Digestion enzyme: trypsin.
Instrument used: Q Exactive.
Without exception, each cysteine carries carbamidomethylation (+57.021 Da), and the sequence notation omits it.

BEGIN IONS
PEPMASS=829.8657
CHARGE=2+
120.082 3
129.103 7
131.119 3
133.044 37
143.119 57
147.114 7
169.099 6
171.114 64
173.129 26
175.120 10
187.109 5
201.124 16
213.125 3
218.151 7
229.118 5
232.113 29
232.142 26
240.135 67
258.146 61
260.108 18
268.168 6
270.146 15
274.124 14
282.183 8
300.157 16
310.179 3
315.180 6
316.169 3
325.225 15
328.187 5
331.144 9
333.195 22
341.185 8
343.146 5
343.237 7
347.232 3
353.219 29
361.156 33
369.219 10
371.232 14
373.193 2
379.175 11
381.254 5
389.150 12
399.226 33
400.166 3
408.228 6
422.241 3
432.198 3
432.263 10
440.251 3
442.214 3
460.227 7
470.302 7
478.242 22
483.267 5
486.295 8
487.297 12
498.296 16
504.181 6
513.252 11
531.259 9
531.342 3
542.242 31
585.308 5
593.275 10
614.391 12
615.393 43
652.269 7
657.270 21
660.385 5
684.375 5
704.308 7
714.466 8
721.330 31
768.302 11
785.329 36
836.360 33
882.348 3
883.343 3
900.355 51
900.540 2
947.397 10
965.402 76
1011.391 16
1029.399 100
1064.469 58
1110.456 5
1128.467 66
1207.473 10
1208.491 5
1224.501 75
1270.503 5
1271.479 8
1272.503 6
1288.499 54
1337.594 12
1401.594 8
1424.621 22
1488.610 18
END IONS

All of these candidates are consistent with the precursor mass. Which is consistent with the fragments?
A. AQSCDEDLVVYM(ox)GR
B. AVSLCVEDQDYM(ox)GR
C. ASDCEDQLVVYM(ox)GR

B; AVSLCVEDQDYM(ox)GR. b and y ions matched to peaks: 4 for A, 16 for B and 4 for C.

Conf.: confident, 99%
Marked peaks: 175.12: y1, 232.14: y2, 379.18: y3, 542.24: y4, 657.27: y5, 785.33: y6, 900.36: y7, 1029.40: y8, 1128.47: y9, 1288.50: y10, 1401.59: y11, 1488.61: y12, 171.11: b2, 258.15: b3, 371.23: b4, 531.26: b5, 315.18: y3-64, 478.24: y4-64, 593.28: y5-64, 721.33: y6-64, 768.30: y6-17, 836.36: y7-64, 882.35: y7-18, 965.40: y8-64, 1011.39: y8-18, 1064.47: y9-64, 1110.46: y9-18, 1224.50: y10-64, 1271.48: y10-17, 1337.59: y11-64, 1424.62: y12-64, 240.14: b3-18, 353.22: b4-18, 513.25: b5-18, 143.12: a2, 343.24: a4, 169.10: int(VS-18), 173.13: int(SL-28), 187.11: int(VS), 201.12: int(SL), 229.12: int(VE), 232.11: int(CV-28), 260.11: int(CV), 274.12: int(LC), 343.15: int(SLC-18), 361.16: int(SLC), 373.19: int(LCV), 389.15: int(CVE), 460.23: int(VSLC), 504.18: int(CVED), 133.04: imm(C(cam))